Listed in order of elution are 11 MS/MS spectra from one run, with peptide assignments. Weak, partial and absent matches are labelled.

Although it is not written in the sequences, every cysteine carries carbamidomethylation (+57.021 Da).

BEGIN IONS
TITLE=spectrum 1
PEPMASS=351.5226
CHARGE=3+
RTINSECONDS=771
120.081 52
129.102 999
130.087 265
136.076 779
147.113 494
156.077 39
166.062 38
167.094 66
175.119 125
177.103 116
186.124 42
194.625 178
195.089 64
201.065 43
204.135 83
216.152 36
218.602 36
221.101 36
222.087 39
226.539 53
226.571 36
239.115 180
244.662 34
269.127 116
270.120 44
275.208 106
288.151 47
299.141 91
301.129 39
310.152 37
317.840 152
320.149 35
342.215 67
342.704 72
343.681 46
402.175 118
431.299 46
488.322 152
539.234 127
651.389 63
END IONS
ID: THYYGGVKK - 99%
Molecular formula: C49H73N13O13; Theoretical neutral mass: 1051.5451 Da; Precursor error: +0.8 ppm; Observed mass: 1051.546 Da
Ions assigned: 147.113: y1+ | 275.208: y2+ | 431.299: y4+ | 216.152: y4++ | 488.322: y5+ | 244.662: y5++ | 651.389: y6+ | 317.840: y8+++ | 239.115: b2+ | 402.175: b3+ | 129.102: y1-H2O+ | 130.087: y1-NH3+ | 221.101: b2-H2O+ | 301.129: int. HY | 342.215: int. GGVK | 136.076: immonium Y

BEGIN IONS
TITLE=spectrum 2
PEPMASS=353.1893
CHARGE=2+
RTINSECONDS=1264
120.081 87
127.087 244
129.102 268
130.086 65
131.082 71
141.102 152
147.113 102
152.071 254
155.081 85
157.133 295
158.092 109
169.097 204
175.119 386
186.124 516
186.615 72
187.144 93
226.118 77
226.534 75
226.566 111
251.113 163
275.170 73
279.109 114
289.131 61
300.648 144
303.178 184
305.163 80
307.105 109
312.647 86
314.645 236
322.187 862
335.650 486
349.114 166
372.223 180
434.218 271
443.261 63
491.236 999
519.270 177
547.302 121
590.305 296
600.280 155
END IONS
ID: GTLMGAR - 90%
Molecular formula: C28H52N10O9S; Theoretical neutral mass: 704.3639 Da; Precursor error: +0.1 ppm; Observed mass: 704.364 Da
Ions assigned: 175.119: y1+ | 303.178: y3+ | 434.218: y4+ | 547.302: y5+ | 158.092: y1-NH3+ | 131.082: a2+

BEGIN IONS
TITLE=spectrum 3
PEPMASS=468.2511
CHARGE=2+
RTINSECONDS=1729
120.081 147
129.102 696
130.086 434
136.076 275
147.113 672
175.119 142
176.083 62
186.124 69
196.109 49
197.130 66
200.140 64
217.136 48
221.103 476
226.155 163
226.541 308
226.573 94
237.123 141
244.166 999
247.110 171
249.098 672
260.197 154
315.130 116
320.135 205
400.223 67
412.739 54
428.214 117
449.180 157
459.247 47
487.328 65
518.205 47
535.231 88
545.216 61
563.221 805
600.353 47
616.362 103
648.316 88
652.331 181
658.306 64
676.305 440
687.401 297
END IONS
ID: [-17.0265]-QHAENLIK - 99%
Molecular formula: C41H66N12O13; Theoretical neutral mass: 934.4872 Da; Precursor error: +0.4 ppm; Observed mass: 934.488 Da
Ions assigned: 147.113: y1+ | 260.197: y2+ | 487.328: y4+ | 244.166: y4++ | 616.362: y5+ | 687.401: y6+ | 412.739: y7++ | 249.098: b2+ | 320.135: b3+ | 449.180: b4+ | 563.221: b5+ | 676.305: b6+ | 129.102: y1-H2O+ | 130.086: y1-NH3+ | 545.216: b5-H2O+ | 221.103: a2+ | 459.247: p-H2O++ | 315.130: int. AEN | 428.214: int. AENL

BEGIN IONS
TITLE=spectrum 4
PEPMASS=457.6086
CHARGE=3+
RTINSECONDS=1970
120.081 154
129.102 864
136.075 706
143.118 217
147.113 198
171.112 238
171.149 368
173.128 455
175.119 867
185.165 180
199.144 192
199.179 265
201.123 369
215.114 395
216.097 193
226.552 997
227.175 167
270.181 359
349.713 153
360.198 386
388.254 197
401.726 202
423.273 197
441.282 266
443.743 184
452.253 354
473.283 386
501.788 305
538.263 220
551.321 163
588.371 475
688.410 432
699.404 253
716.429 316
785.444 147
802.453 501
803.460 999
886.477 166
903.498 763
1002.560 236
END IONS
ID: VGIVVTNGGGTIKR - 90%
Molecular formula: C59H107N19O18; Theoretical neutral mass: 1369.8041 Da; Precursor error: -0.1 ppm; Observed mass: 1369.804 Da
Ions assigned: 175.119: y1+ | 688.410: y7+ | 802.453: y8+ | 401.726: y8++ | 903.498: y9+ | 452.253: y9++ | 1002.560: y10+ | 501.788: y10++ | 551.321: y11++ | 270.181: b3+ | 886.477: y9-NH3+ | 443.743: y9-NH3++ | 129.102: a2+ | 216.097: int. GGT

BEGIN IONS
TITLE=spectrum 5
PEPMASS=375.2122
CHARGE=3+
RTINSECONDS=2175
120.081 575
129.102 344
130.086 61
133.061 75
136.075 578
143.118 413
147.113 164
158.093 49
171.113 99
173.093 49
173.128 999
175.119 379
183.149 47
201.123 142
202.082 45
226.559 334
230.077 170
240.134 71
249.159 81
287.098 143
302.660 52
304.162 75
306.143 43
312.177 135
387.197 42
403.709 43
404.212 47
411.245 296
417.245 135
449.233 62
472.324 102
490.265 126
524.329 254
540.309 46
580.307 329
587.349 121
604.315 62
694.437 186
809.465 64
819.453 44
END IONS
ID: SINDGLIVHR - 99%
Molecular formula: C48H82N16O15; Theoretical neutral mass: 1122.6146 Da; Precursor error: +0.2 ppm; Observed mass: 1122.615 Da
Ions assigned: 175.119: y1+ | 312.177: y2+ | 411.245: y3+ | 524.329: y4+ | 694.437: y6+ | 809.465: y7+ | 201.123: b2+ | 158.093: y1-NH3+ | 173.128: a2+ | 287.098: int. NDG

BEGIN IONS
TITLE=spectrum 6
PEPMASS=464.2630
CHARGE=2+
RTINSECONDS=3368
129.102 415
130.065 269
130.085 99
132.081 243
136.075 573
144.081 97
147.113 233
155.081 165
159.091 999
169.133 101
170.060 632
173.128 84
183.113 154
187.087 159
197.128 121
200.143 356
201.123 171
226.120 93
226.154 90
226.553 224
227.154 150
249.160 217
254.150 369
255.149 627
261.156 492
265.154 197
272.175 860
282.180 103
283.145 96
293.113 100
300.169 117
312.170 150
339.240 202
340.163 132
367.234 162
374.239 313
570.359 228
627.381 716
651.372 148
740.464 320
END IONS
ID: YIYELVK - 85%
Molecular formula: C46H70N8O12; Theoretical neutral mass: 926.5113 Da; Precursor error: +0.1 ppm; Observed mass: 926.511 Da
Ions assigned: 147.113: y1+ | 651.372: y5+ | 129.102: y1-H2O+ | 130.085: y1-NH3+ | 249.160: a2+ | 136.075: immonium Y

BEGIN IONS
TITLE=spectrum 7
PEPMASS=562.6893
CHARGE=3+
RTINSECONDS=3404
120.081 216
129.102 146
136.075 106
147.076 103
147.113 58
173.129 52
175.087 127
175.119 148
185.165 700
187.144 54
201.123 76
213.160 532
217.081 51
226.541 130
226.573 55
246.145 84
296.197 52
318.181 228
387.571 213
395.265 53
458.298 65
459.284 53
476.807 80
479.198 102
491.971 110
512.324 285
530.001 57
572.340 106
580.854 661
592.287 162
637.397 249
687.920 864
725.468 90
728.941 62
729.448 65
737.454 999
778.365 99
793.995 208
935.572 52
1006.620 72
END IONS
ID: VLVTIHAARPGILIGR - 99%
Molecular formula: C77H136N24O18; Theoretical neutral mass: 1685.0464 Da; Precursor error: -0.2 ppm; Observed mass: 1685.046 Da
Ions assigned: 175.119: y1+ | 725.468: y7+ | 476.807: y9++ | 512.324: y10++ | 580.854: y11++ | 637.397: y12++ | 687.920: y13++ | 737.454: y14++ | 491.971: y14+++ | 793.995: y15++ | 213.160: b2+ | 935.572: y9-NH3+ | 1006.620: y10-NH3+ | 572.340: y11-NH3++ | 728.941: y14-NH3++ | 395.265: b4-H2O+ | 185.165: a2+ | 173.129: int. VT-CO | 201.123: int. VT | 729.448: y14-NH3++ isotope

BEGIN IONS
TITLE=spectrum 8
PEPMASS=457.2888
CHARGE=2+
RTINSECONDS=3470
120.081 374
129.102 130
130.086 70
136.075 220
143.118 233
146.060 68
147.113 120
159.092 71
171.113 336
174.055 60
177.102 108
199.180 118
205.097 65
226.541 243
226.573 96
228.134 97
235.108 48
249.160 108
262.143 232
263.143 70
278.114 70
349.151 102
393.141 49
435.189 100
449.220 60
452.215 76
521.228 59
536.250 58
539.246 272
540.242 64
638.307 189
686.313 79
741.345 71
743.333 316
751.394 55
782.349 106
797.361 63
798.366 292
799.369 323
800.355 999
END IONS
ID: LIEILNAK - 60%
Observed mass: 912.563 Da
Ions assigned: 147.113: y1+ | 129.102: y1-H2O+ | 130.086: y1-NH3+ | 199.180: a2+

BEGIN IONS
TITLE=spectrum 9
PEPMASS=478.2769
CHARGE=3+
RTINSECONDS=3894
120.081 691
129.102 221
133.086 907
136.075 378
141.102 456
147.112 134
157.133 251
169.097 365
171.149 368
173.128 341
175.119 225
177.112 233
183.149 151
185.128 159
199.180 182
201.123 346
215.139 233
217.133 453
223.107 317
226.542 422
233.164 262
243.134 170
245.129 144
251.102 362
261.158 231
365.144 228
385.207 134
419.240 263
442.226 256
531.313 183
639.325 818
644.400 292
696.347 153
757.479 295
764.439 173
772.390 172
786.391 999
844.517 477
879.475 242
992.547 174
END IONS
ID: VVELLDAYKLNR - 90%
Molecular formula: C65H109N17O19; Theoretical neutral mass: 1431.8086 Da; Precursor error: +0.2 ppm; Observed mass: 1431.809 Da
Ions assigned: 175.119: y1+ | 764.439: y6+ | 879.475: y7+ | 992.547: y8+ | 171.149: a2+ | 136.075: immonium Y

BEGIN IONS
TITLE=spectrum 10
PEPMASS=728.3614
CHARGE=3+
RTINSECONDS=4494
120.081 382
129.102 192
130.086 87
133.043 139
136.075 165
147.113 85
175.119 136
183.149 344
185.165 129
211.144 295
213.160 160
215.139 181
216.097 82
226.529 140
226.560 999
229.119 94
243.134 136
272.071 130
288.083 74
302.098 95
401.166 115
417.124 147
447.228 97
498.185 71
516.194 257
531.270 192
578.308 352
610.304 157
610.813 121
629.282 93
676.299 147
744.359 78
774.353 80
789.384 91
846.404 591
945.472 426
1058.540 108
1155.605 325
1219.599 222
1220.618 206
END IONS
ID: LETNEYTLPQLHFGTEYK - 60%
Observed mass: 2182.062 Da
Ions assigned: 147.113: y1+ | 744.359: y6+ | 1219.599: y10+ | 610.304: y10++ | 243.134: b2+ | 129.102: y1-H2O+ | 130.086: y1-NH3+ | 215.139: a2+ | 120.081: immonium F | 136.075: immonium Y
Likely co-fragmented peptide: MGIPLVGINDSGGAR/2 at m/z 728.88, with 175.119: y1+ | 447.228: y5+ | 676.299: y7+ | 789.384: y8+ | 846.404: y9+ | 945.472: y10+

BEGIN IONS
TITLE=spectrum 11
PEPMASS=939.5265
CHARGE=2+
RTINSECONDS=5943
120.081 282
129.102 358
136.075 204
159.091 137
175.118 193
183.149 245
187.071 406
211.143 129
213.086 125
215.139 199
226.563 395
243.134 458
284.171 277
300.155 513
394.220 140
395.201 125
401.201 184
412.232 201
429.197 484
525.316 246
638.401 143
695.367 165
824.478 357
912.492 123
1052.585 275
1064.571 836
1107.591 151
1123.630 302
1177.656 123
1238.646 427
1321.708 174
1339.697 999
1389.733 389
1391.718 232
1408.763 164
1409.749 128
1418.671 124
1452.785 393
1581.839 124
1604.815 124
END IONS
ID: VGLSLSTLNNPFFVTLR - 90%
Molecular formula: C87H140N22O24; Theoretical neutral mass: 1877.0411 Da; Precursor error: -1.4 ppm; Observed mass: 1877.038 Da
Ions assigned: 175.118: y1+ | 1107.591: y9+ | 1321.708: y11+ | 1408.763: y12+ | 1391.718: y12-NH3+ | 129.102: a2+ | 120.081: immonium F

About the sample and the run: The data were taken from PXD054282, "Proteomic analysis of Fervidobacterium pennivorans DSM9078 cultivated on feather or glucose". The sample material stems from Fervidobacterium pennivorans DSM 9078. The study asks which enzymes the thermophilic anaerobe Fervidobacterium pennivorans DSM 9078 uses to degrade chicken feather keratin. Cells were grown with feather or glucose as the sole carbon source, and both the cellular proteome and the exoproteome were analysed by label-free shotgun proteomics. Sample details: strain: DSM 9078; genome: CP003260. Cleaved with trypsin. Instrument used: Orbitrap Exploris 480.